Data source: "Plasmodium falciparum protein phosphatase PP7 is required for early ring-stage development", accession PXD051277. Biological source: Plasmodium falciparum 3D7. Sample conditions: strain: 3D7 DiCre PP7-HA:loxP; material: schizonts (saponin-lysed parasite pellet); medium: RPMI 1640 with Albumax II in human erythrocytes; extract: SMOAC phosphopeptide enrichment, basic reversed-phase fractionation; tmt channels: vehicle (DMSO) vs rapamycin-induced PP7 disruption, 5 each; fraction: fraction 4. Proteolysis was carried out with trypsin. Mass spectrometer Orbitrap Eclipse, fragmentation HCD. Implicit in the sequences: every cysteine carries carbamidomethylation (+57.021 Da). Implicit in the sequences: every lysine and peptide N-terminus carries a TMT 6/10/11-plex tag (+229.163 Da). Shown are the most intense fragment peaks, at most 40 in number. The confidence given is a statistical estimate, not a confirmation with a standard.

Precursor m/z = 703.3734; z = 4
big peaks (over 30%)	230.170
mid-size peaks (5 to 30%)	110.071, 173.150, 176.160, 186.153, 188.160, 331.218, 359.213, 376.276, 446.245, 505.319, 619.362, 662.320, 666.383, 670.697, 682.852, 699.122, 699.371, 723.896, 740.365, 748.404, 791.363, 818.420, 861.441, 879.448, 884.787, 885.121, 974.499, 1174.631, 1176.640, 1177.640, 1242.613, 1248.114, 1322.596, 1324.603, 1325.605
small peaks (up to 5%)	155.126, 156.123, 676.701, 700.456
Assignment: ESSEETKDDKPEENEK, probability 99%
PTMs: only the fixed ones | Formula: C107[13C]16H200N24[15N]4O45 | Monoisotopic mass: 2809.4641 Da | Precursor error: +0.2 ppm | Share of listed intensity explained: 64% | Bonds covered: 11 of 15 | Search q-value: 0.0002 | Residues whose order the peaks leave open: S3-E4, T6-D8, P11-E12
Peaks accounted for: 376.276 (y1), 505.319 (y2), 619.362 (y3), 748.404 (y4), 974.499 (y6), 666.383 (y7^2+), 723.896 (y8^2+), 359.213 (b1), 446.245 (b2), 662.320 (b4), 791.363 (b5), 682.852 (b8^2+), 740.365 (b9^2+), 331.218 (a1), 699.122 (parent-NH3^4+), 230.170 (whole tag), 699.371 (parent-NH3^4+ iso1)